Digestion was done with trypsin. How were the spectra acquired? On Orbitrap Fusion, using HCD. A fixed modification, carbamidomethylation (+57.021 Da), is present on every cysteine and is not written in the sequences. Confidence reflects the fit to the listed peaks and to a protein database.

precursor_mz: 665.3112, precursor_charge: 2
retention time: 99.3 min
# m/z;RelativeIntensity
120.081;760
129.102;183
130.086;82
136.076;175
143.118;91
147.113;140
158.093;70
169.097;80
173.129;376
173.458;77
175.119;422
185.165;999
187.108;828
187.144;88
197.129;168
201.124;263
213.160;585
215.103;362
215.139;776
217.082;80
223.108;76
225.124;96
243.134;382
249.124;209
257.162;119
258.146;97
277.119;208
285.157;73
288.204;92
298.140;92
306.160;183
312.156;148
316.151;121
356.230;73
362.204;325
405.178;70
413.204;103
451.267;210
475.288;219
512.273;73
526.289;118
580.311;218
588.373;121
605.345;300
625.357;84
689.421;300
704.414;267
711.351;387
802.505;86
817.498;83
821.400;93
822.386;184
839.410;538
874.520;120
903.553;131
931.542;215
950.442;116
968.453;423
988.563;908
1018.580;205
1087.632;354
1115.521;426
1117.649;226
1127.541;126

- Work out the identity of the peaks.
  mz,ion
120.081,imm. F
136.076,imm. Y
158.093,y1-NH3+
175.119,y1+
187.108,a2+
215.103,b2+
288.204,y2+
405.178,internal FEQ
451.267,y3+
580.311,y4+
711.351,y5+
821.400,y6-H2O+
822.386,y6-NH3+
839.410,y6+
950.442,y7-H2O+
968.453,y7+
1115.521,y8+

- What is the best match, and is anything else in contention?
  1. DVFEQMEYLR [99%]
Likely also present: LVVDTITLLSQK [z=2] - y1+ 147.113, b2+ 213.160, y3+ 362.204, y4+ 475.288, y5+ 588.373, y6+ 689.421, y7+ 802.505, y8+ 903.553, y9+ 1018.580, y10+ 1117.649